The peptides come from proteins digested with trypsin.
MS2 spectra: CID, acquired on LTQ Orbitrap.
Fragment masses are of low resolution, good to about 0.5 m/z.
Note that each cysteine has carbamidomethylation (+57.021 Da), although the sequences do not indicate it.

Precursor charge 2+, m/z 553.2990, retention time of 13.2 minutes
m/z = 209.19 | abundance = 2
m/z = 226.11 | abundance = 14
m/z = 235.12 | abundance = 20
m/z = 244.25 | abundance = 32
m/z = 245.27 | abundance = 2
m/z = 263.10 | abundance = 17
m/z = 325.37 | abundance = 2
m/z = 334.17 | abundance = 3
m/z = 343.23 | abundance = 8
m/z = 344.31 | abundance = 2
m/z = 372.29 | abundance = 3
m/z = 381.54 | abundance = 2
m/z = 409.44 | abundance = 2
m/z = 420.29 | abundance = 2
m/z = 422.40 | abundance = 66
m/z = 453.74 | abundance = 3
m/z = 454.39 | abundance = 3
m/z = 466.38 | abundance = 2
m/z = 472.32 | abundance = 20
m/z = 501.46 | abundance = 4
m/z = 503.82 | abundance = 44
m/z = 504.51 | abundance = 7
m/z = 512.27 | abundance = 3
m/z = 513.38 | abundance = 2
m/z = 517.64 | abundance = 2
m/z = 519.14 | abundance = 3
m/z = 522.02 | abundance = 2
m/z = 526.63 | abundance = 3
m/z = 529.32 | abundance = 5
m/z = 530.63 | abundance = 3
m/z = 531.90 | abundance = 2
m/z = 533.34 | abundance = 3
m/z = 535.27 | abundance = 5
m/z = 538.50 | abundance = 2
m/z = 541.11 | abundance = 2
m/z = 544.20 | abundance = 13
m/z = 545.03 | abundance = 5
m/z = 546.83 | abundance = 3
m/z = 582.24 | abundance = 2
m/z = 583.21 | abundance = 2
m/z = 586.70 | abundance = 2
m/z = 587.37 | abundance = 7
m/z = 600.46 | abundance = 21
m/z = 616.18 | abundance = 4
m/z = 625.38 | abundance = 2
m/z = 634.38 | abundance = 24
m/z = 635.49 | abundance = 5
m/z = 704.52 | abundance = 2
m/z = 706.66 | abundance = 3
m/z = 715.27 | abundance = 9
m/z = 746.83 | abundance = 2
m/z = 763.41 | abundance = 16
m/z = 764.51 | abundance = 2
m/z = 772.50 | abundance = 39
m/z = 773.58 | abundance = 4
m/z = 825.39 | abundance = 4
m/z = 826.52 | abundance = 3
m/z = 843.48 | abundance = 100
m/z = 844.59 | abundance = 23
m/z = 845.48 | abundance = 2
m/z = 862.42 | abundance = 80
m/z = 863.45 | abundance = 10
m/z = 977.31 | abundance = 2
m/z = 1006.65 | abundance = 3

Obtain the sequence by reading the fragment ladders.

Charge 2+ and m/z 553.2990 put the neutral mass of the precursor at 1104.583 Da.

y series, C-terminal residue first, counted from water plus a proton (19.018):
y2 244.25: +225.23 = a gap that could be K/Q + P
y3 343.23: +98.98 = V
y4 472.32: +129.09 = E
y5 587.37: +115.05 = D
y6 715.27: +127.90 = K/Q
y7 772.50: +57.23 = G
y8 843.48: +70.98 = A
y9 1006.65: +163.17 = Y
Subtracting the last y ion from MH+: 98.94 = V

Reading the b ions from the N-terminus, with a proton (1.007) as the start:
b2 263.10: +262.09 = a gap that could be D + F, or D + M(+15.99), or M + M, or V + Y
b3 334.17: +71.07 = A
b? 634.38: +300.21 = a gap that could be H + Y, or N + W
b? 763.41: +129.03 = E
b? 862.42: +99.01 = V
Difference between MH+ less water and the last b ion: 225.16 = a gap that could be K/Q + P

These singly charged ions give only part of the sequence: VYAG(K/Q)DEV<gap 225.23>.

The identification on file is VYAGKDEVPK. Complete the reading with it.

PK weighs 225.148, for the gap of 225.23.
The whole peptide comes to 1104.582 Da, against 1104.583 measured.

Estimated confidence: confident, 99%
Peak labels:
y2-H2O	226.11
a2	235.12
y2	244.25
b2	263.10
b3	334.17
y3	343.23
y8^2	422.40
y4-H2O	454.39
y4	472.32
b5-H2O	501.46
y9^2	503.82
p-H2O^2	544.20
y5	587.37
b6	634.38
b6 M+1	635.49
y6	715.27
b7	763.41
b7 M+1	764.51
y7	772.50
y7 M+1	773.58
y8	843.48
y8 M+1	844.59
b8	862.42
b8 M+1	863.45
y9	1006.65